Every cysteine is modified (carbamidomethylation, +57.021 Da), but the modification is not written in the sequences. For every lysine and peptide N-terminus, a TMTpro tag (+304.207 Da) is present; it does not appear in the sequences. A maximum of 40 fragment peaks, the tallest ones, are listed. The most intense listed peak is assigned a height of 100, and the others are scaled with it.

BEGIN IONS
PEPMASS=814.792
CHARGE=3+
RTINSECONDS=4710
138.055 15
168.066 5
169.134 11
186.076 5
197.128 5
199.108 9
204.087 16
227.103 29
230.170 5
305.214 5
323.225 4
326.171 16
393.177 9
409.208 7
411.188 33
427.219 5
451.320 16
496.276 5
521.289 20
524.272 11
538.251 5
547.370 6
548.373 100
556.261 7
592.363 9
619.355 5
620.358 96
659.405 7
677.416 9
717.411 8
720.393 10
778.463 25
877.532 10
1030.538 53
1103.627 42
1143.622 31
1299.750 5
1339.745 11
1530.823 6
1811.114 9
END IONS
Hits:
1. SEVPPTDIPVPEVTEPK (99%)
Mods: only the fixed ones; Monoisotopic mass: 2441.3551 Da; Explained intensity: 83%; Bond coverage: 11 of 16; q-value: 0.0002; Protein: Glucosidase 2 subunit beta (Prkcsh, F7EM53); Residues: 281-297; Protein's organism: Rattus norvegicus; Residues whose order the peaks leave open: S1-E2, P5-D7, P9-V10, P11-E12
Interpreted peaks: 548.373 (y2), 620.358 (b3), 1030.538 (b7), 1103.627 (y7), 411.188 (int. PPTD), 1143.622 (b8), 227.103 (int. PE), 778.463 (y4), 521.289 (b2), 326.171 (int. EVP), 451.320 (y1), 524.272 (int. PPTDI), 1339.745 (b10), 169.134 (int. VP-28), 877.532 (y5), 592.363 (a3), 677.416 (y3), 199.108 (int. PT), 717.411 (b4), 556.261 (int. PEVTE), 659.405 (y3-18), 305.214 (whole tag), 427.219 (int. PTDI), 197.128 (int. VP), 1299.750 (y9)

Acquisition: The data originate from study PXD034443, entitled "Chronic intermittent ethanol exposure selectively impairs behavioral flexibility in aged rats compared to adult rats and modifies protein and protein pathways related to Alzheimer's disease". Organism: Rattus norvegicus. Enzyme: trypsin. Acquired on Q Exactive HF.